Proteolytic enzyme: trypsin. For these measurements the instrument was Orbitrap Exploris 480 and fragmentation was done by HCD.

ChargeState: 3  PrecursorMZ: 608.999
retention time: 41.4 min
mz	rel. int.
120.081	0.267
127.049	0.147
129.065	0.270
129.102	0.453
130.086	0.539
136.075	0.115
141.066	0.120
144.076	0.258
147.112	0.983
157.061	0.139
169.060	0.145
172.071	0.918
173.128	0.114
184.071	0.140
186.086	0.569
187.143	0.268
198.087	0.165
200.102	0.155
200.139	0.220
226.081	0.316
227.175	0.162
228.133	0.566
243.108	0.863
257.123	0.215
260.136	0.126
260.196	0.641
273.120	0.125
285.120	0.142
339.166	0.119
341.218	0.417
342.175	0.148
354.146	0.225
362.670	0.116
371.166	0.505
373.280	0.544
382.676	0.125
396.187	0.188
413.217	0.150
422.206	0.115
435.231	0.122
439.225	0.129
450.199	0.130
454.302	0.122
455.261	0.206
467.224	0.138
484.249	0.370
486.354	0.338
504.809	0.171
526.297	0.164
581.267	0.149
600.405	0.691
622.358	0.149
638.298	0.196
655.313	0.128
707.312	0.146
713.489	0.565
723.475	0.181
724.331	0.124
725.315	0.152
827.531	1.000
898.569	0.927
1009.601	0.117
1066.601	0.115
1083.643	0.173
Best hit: NGAQLNGSGQANLNLLLK
Confidence in the match: almost certain
Modified residues: none | Formula: C77H133N25O26 | Theoretical neutral mass: 1823.9854 Da | Explained intensity: 76% | Bond coverage: 13 of 17 | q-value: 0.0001 | Observed mass: 1823.975 Da | Order taken from the database: N1-G2, N6-G7, G9-Q10, N14-L15
Ions assigned: 147.112 = y1, 260.196 = y2, 373.280 = y3, 187.143 = y3^2+, 600.405 = y5, 713.489 = y6, 827.531 = y7, 898.569 = y8, 1083.643 = y10, 172.071 = b2, 243.108 = b3, 371.166 = b4, 484.249 = b5, 655.313 = b7, 129.102 = y1-H2O, 130.086 = y1-NH3, 1009.601 = y9-NH3, 226.081 = b3-NH3, 467.224 = b5-NH3, 581.267 = b6-NH3, 724.331 = b8-H2O, 725.315 = b8-NH3, 144.076 = a2, 129.065 = internal-GA, 186.086 = internal-GQ, 200.102 = internal-AQ, 200.139 = internal-LN-CO, 227.175 = internal-LL, 228.133 = internal-LN, 257.123 = internal-GAQ, 273.120 = internal-SGQ, 341.218 = internal-LNL, 342.175 = internal-NLN, 454.302 = internal-LNLL, 455.261 = internal-NLNL